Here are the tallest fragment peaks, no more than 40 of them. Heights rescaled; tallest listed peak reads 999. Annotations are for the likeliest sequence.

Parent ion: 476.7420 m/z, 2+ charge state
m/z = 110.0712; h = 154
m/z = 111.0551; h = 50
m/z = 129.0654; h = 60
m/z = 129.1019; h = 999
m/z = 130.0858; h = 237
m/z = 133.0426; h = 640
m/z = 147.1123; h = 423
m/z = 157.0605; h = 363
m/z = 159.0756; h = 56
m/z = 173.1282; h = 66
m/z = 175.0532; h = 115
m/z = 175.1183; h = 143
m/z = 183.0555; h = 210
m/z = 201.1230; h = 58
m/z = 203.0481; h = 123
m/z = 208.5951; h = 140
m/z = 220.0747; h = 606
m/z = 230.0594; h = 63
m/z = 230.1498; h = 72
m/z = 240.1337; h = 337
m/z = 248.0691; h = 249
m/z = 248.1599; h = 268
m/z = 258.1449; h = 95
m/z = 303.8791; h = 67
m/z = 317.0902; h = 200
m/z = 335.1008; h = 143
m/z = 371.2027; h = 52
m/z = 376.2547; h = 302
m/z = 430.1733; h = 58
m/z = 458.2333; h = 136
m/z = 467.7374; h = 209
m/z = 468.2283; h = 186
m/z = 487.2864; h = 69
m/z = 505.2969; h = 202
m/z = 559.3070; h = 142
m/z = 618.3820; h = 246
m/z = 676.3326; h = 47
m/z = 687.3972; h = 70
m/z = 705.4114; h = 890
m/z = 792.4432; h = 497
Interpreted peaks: 147.11 (y1 +K); 248.16 (y2 +T); 376.25 (y3 +K); 505.30 (y4 +E); 618.38 (y5 +L); 705.41 (y6 +S); 792.44 (y7 +S); 248.07 (b2 +C[+57.0215]S); 335.10 (b3 +S); 129.10 (y1-H2O); 130.09 (y1-NH3); 230.15 (y2-H2O); 487.29 (y4-H2O); 687.40 (y6-H2O); 230.06 (b2-H2O); 317.09 (b3-H2O); 430.17 (b4-H2O); 133.04 (a1); 220.07 (a2); 467.74 (precursor-H2O 2+); 468.23 (precursor-NH3 2+); 173.13 (SL-CO internal); 201.12 (SL internal); 240.13 (EK-H2O internal); 258.14 (EK internal)
Putative peptide: C[+57.0215]SSLEKTK
Estimated probability: 99%
Modifications: carbamidomethylation on C1 | Elemental formula: C38H69N11O15S | Calculated monoisotopic mass: 951.4695 Da | Precursor mass error: -0.1 ppm | Explained intensity: 79% | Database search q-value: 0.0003 | Observed mass: 951.469 Da | Stretches of unproven order: none

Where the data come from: Origin (species): Homo sapiens. Experimental condition: material: right atrium biopsy; clinical group: mitral valve regurgitation; fraction: 12. Digestion of the proteins employed trypsin. Instrument: Q Exactive (fragmentation by HCD).